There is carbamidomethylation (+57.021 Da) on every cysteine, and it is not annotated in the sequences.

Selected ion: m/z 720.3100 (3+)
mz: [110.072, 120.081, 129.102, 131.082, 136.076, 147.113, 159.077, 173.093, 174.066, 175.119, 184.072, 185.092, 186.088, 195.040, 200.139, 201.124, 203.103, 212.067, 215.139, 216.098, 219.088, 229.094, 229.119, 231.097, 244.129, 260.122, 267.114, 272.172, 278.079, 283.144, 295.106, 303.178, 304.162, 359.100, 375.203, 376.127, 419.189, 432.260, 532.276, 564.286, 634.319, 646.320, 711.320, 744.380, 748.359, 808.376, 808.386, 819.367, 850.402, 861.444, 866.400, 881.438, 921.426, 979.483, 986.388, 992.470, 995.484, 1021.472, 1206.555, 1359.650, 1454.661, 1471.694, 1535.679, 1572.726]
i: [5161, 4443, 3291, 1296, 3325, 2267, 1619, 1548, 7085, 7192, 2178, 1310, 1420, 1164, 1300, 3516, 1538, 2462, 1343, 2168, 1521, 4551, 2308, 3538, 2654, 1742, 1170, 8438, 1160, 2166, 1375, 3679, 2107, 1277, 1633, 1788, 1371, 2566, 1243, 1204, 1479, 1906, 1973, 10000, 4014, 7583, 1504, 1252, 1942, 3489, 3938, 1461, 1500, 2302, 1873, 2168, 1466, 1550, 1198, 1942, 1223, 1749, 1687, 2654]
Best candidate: NNM[Oxidation]FTNSQFNHPM[Oxidation]FNQR, confident
Calculated mass: 2157.9109 Da
Cleavages seen: 9 of 16
Order not shown by the fragments: F4-T5, N6-Q8, F9-H11, F14-N15
Peak identities: 175.119 (y1), 303.178 (y2), 564.286 (y4), 711.320 (y5), 808.376 (y6), 1206.555 (y9), 1535.679 (y12), 229.094 (b2), 376.127 (b3), 744.380 (y6-CH4SO), 881.438 (y7-CH4SO), 995.484 (y8-CH4SO), 1572.726 (y13-CH4SO), 212.067 (b2-NH3), 359.100 (b3-NH3), 110.072 (Imm-H), 120.081 (Imm-F)

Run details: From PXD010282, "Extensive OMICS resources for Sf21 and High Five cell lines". The study covers Spodoptera frugiperda and Trichoplusia ni. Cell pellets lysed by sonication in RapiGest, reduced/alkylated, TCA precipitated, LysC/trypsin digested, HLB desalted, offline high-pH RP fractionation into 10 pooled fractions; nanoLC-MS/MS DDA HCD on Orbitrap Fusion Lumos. Sample details: strain: Sf21; material: cells; extract: tryptic peptides, high pH reversed-phase prefractionated; method: MaxQuant Andromeda peak list, HCD FTMS. Peptides were generated by digestion with trypsin. Fragments with a clear isotope pattern were recalculated as singly charged ions.